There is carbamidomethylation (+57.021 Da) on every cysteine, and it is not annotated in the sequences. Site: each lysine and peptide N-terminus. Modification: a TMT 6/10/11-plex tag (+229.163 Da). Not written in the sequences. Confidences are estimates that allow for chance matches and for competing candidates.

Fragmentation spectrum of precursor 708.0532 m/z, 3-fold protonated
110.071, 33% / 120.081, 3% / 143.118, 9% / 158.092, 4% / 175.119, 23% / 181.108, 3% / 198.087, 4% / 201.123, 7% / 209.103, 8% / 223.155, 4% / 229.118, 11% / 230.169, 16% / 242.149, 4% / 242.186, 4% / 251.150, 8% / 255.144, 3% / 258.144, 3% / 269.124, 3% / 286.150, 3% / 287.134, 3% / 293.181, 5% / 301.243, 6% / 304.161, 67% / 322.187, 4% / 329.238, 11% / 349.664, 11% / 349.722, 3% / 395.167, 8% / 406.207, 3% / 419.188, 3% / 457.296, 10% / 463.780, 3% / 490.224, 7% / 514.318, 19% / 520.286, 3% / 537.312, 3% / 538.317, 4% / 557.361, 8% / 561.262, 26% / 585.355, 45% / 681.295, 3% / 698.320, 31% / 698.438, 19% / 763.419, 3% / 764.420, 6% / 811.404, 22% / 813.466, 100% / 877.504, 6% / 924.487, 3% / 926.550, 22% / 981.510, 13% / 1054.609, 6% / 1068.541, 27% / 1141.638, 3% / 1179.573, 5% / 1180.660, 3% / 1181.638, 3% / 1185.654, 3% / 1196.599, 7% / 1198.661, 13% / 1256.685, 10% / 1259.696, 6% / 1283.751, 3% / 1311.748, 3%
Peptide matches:
1. VQGALDLQSGILHAADER 99%
Molecular formula: C88[13C]4H153N26[15N]O30
Calculated mass: 2121.1381 Da
Protein: 26S proteasome non-ATPase regulatory subunit 11 (Rpn6, Q7KLV9)
Organism: Drosophila melanogaster
Observed mass: 2121.138 Da
Peak annotations:
110.07	imm. H
158.09	y1-NH3
175.12	y1
181.11	HA-CO internal
201.12	LD-CO internal
209.10	HA internal
223.16	LH-CO internal
229.12	LD internal
230.17	tag ion
242.15	LQ internal
251.15	LH internal
258.14	SGI internal
286.15	y2-H2O
287.13	y2-NH3
301.24	a1
304.16	y2
322.19	LHA internal
329.24	b1
349.66	y6^2
395.17	HAAD internal
406.21	y7^2
419.19	y3
457.30	b2
490.22	y4
514.32	b3
557.36	a4
561.26	y5
585.36	b4
681.30	y6-NH3
698.32	y6
698.44	b5
811.40	y7
813.47	b6
924.49	y8
926.55	b7
981.51	y9
1054.61	b8
1068.54	y10
1141.64	b9
1179.57	y11-NH3
1180.66	b10-H2O
1181.64	b10-NH3
1196.60	y11
1198.66	b10
1283.75	a11
1311.75	b11

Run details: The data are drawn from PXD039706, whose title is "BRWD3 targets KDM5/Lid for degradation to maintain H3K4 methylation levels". The material is from Drosophila melanogaster. The sample: material: embryos; time: 18-24 h after egg laying; extract: anti-HA immunoprecipitation; mixed conditions: BRWD3-HA IP and Oregon-R control IP, 3 replicates each. The proteins underwent trypsin digestion. Acquired on Orbitrap Fusion with HCD.